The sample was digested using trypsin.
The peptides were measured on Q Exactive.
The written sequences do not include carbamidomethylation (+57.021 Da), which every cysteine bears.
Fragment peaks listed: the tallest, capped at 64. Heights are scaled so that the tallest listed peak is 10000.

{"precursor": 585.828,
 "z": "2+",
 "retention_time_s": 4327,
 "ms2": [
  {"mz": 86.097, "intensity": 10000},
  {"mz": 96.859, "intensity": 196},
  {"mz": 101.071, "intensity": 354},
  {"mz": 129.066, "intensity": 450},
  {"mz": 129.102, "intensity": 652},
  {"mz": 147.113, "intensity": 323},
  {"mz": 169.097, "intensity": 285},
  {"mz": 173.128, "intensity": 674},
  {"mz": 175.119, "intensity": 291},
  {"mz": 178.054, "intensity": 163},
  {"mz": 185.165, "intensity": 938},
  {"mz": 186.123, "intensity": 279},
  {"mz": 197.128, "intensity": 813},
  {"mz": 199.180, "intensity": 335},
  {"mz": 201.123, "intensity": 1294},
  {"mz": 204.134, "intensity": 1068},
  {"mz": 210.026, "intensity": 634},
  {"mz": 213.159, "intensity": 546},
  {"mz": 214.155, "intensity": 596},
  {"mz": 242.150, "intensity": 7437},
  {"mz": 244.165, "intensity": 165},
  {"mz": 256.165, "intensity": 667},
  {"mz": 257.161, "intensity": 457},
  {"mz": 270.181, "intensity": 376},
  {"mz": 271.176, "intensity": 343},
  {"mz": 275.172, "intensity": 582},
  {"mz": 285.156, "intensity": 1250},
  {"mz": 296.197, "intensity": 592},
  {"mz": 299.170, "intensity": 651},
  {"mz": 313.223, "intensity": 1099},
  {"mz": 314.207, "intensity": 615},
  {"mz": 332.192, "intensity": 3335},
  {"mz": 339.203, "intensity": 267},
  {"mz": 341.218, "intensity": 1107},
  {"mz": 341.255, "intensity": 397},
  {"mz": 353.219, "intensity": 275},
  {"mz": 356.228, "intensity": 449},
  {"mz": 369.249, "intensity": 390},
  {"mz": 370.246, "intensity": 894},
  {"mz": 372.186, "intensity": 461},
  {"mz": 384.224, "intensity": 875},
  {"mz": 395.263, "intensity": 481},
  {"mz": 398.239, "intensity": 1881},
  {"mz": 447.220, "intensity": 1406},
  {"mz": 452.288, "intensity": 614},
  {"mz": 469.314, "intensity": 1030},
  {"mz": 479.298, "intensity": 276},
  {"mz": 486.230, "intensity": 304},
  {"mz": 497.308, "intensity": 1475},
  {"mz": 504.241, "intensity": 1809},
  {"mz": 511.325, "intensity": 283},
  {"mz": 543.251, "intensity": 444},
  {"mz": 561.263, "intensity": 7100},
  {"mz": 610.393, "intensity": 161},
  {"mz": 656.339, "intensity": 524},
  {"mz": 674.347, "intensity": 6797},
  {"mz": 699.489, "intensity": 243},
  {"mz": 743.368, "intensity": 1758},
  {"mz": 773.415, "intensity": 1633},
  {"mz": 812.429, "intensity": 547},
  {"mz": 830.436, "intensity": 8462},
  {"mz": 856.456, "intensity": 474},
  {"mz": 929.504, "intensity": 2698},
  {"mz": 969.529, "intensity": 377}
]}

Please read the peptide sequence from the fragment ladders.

The precursor, m/z 585.828 with charge state 2+, has neutral mass 1169.641 Da.

y ions in order from the C-terminus, measured from water plus a proton (19.018):
y1 147.113: +128.095 = K
y2 204.134: +57.021 = G
y3 275.172: +71.038 = A
y4 332.192: +57.020 = G
y5 447.220: +115.028 = a mass that would fit D
y6 504.241: +57.021 = G
y7 561.263: +57.022 = G
y8 674.347: +113.084 = L/I
y9 773.415: +99.068 = V
y10 830.436: +57.021 = G
y11 929.504: +99.068 = V
From the end of the y ladder to the whole peptide (MH+): 241.14 = a gap that may be L/I + Q (this step gives no order)

b series read N-terminus first; origin at a proton (1.007):
b? 129.066: +128.059 = a gap that may be Q, or A + G (this step gives no order)
b? 242.150: +113.084 = L/I
b? 341.218: +99.068 = V
b? 398.239: +57.021 = G
b? 497.308: +99.069 = V
b? 610.393: +113.085 = L/I

So far the sequence reads [128.059 Da]LVGVLGG[115.028 Da]GAGK, with masses in place of the unread parts. Any L could be I.

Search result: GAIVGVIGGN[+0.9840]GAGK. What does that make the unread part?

GA accounts for the 128.059 gap (calc. 128.059).
N[+0.9840] accounts for the 115.028 gap (calc. 115.027).
Total: 1169.640 Da calculated, 1169.641 Da from the precursor.

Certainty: secure, 99%
Explained peaks:
m/z 86.097: imm(L/I)
m/z 101.071: a2
m/z 129.066: b2
m/z 129.102: y1-H2O
m/z 147.113: y1
m/z 185.165: internal IV-CO
m/z 186.123: y2-H2O
m/z 204.134: y2
m/z 213.159: internal IV
m/z 214.155: a3
m/z 242.150: b3
m/z 256.165: internal VGV
m/z 257.161: y3-H2O
m/z 270.181: internal IVG
m/z 275.172: y3
m/z 313.223: a4
m/z 332.192: y4
m/z 341.218: b4
m/z 369.249: internal IVGV
m/z 370.246: a5
m/z 398.239: b5
m/z 447.220: y5
m/z 469.314: a6
m/z 479.298: b6-H2O
m/z 497.308: b6
m/z 504.241: y6
m/z 561.263: y7
m/z 610.393: b7
m/z 674.347: y8
m/z 773.415: y9
m/z 830.436: y10
m/z 929.504: y11